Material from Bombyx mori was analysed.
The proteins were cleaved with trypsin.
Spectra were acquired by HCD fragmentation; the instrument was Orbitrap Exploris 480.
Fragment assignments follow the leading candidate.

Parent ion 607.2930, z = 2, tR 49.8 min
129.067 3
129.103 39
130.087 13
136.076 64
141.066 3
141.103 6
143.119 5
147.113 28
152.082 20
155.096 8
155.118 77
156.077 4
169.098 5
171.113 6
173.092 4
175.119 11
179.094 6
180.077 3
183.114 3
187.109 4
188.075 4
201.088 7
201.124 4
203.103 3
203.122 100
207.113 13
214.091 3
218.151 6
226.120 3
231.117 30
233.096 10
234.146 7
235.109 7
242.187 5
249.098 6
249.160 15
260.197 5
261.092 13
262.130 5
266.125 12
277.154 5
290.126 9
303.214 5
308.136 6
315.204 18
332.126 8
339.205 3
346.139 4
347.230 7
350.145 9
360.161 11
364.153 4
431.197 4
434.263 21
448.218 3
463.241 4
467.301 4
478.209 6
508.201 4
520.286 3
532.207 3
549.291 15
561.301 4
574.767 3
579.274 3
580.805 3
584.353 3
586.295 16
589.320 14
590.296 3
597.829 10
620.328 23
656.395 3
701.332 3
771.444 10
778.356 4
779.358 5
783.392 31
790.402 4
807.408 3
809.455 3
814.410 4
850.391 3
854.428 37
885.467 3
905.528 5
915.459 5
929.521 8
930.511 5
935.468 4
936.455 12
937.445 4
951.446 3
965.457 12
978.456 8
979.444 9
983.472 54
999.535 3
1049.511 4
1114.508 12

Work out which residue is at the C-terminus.
Lysine, i.e. K.

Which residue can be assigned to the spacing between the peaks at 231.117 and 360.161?
Subtraction gives 129.044, which matches the residue mass of glutamate (E) (129.043).

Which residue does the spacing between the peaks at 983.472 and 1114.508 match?
A residue mass of 131.040, that of methionine (M), matches the observed gap of 131.036.

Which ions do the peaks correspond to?
129.103 -> y1-H2O | 130.087 -> y1-NH3 | 136.076 -> Y immonium | 147.113 -> y1 | 173.092 -> EA-CO internal | 183.114 -> SI-H2O internal | 201.088 -> EA internal | 201.124 -> SI internal | 203.122 -> a2 | 207.113 -> AY-CO internal | 231.117 -> b2 | 233.096 -> ME-CO internal | 235.109 -> AY internal | 242.187 -> y2-H2O | 260.197 -> y2 | 261.092 -> ME internal | 332.126 -> MEA internal | 346.139 -> EAY-H2O internal | 347.230 -> y3 | 360.161 -> b3 | 364.153 -> EAY internal | 431.197 -> b4 | 434.263 -> y4 | 549.291 -> y5 | 620.328 -> y6 | 783.392 -> y7 | 854.428 -> y8 | 965.457 -> y9-H2O | 983.472 -> y9 | 1114.508 -> y10

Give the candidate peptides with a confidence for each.
VMEAYADSSIK
Confidence: high, 99%

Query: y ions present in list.
y1, y2, y3, y4, y5, y6, y7, y8, y9 and y10.

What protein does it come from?
Probable glutamine--tRNA ligase (A0A8R2R210), residues 729 to 739.

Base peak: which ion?
It is a2 at m/z 203.122: the first 2 residues (VM), charge 1+, minus CO.